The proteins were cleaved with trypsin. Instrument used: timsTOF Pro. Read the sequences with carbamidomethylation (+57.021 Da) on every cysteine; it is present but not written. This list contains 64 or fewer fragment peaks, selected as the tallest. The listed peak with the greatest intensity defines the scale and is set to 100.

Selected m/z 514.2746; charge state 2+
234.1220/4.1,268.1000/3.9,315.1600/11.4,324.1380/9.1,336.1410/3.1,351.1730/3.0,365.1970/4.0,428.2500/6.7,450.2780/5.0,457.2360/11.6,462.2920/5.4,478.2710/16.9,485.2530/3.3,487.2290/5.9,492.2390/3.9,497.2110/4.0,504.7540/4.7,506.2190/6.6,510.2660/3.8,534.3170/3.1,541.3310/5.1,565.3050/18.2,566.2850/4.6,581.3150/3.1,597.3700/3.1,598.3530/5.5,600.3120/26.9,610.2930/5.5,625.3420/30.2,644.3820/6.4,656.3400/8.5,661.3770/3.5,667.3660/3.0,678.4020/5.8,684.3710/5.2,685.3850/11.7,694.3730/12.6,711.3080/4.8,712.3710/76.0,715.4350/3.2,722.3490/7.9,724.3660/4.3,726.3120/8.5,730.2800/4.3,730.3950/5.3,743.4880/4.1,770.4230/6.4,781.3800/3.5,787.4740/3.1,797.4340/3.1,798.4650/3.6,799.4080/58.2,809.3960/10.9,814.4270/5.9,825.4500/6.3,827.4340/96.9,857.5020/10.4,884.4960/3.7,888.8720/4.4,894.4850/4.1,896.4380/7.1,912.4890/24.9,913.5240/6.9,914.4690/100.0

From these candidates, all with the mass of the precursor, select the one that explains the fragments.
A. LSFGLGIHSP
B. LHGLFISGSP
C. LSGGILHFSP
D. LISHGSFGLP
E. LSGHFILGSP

The peptide is LSGGILHFSP (C).

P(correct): 99%
Fragment matches:
315.1600,b4
428.2500,b5
487.2290,y4
541.3310,b6
600.3120,y5
678.4020,b7
770.4230,y7
825.4500,b8
827.4340,y8
884.4960,a9
894.4850,b9-H2O
912.4890,b9
914.4690,y9